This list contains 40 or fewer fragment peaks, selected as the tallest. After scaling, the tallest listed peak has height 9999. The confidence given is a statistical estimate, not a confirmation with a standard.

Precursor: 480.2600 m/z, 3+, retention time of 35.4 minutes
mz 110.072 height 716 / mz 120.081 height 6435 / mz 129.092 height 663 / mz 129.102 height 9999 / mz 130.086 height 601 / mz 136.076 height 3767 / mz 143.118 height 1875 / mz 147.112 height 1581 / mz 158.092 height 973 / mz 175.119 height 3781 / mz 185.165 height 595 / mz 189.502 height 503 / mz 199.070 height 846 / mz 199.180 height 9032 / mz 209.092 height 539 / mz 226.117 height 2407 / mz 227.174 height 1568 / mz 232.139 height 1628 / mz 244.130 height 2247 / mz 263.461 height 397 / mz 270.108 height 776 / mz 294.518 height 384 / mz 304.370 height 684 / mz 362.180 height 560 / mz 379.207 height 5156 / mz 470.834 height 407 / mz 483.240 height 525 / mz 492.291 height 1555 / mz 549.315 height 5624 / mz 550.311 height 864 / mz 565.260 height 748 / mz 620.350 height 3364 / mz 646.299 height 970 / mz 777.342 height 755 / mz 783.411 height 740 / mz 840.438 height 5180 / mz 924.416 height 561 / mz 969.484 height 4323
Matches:
#1 IIDKEGYAGLFGR	99%
Formula: C66H103N17O19 | Theoretical neutral mass: 1437.7616 Da | Backbone bonds with an ion: 10 of 12 | From protein: Mitochondrial carrier protein (PCOR1329_LOCUS81173, A0ABN9Y2V0) | Residues: 243-255 | Neutral mass: 1437.758 Da
Assigned peaks:
mz,ion
120.08,Imm-F
136.08,Imm-Y
158.09,y1-NH3
175.12,y1
199.18,a2
227.17,b2
232.14,y2
244.13,internal-DK
362.18,y3-NH3
379.21,y3
492.29,y4
549.32,y5
620.35,y6
783.41,y7
840.44,y8
969.48,y9

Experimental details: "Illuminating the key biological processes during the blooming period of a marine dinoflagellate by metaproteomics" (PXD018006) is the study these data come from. The sample comes from Prorocentrum donghaiense. The sample: material: cells (field phytoplankton); setting: coastal sea, dinoflagellate bloom area; extract: tryptic peptides, high-pH reversed-phase fraction. enzyme=trypsin. The spectra come from Q Exactive HF, and fragmentation was by HCD.